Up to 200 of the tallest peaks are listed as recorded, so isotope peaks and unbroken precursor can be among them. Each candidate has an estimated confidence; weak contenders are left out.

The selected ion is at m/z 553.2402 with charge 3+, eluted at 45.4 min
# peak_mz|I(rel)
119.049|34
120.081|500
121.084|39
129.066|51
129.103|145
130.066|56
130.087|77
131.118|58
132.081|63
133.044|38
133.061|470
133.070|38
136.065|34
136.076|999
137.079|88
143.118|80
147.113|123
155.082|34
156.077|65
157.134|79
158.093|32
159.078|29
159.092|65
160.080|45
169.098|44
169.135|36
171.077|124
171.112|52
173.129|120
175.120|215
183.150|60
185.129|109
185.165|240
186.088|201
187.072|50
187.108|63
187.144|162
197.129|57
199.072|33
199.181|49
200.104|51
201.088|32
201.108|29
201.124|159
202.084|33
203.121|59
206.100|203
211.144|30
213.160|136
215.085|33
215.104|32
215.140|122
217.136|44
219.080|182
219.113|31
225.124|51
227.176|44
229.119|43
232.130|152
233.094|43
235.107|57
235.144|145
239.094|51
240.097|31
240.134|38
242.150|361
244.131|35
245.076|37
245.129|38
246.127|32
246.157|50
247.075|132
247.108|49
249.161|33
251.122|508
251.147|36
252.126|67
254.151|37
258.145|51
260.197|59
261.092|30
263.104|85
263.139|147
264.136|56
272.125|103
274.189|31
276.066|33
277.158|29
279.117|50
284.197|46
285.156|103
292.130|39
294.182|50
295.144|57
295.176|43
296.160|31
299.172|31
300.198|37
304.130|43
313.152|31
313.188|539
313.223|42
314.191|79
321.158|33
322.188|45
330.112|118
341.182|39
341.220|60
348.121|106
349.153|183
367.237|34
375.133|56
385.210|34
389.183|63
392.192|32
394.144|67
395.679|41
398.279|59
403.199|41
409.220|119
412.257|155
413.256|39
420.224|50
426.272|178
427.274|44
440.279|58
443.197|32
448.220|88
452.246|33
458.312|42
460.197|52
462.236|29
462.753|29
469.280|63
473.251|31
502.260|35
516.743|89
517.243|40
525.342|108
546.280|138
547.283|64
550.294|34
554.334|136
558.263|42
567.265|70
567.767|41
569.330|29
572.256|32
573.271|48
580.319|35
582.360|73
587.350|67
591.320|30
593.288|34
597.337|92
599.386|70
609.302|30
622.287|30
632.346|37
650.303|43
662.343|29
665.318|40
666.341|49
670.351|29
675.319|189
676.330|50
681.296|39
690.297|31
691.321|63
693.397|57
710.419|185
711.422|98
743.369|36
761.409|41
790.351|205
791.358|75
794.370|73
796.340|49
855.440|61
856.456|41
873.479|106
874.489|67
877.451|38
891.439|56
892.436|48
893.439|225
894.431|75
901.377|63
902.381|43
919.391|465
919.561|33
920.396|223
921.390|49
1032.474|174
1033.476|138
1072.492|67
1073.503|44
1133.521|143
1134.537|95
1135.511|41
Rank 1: MFDMTIEDEHYAR
Conf.: confident, 99%
Other candidates: n/a
Mods: none | Precursor error: +4.5 ppm | Matched intensity: 31% | Bonds covered: 11 of 12
Annotated peaks:
  136.08 immonium Y
  251.12 a2
  120.08 immonium F
  919.39 y7
  920.40 y7 iso1
  175.12 y1
  790.35 y6
  675.32 y5
  1032.47 y8
  1133.52 y9
  1033.48 y8 iso1
  546.28 y4
  409.22 y3
  330.11 internal-DMT-18
  348.12 internal-DMT
  516.74 y8(2+)
  137.08 immonium Y iso1
  791.36 y6 iso1
  567.27 y9(2+)
  394.14 b3
  252.13 a2 iso1
  547.28 y4 iso1
  901.38 y7-18
  460.20 y7(2+)
  246.16 y2
  279.12 b2
  902.38 y7-18 iso1
  558.26 y9-18(2+)
  395.68 y6(2+)
  567.77 y9(2+) iso1
  517.24 y8(2+) iso1
  681.30 y11-18(2+)
  121.08 immonium F iso1
  392.19 y3-17
  158.09 y1-17
  690.30 y11(2+)

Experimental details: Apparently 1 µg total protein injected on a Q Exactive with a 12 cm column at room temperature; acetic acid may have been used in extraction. The protease here was trypsin. MS2 fragmentation method: HCD.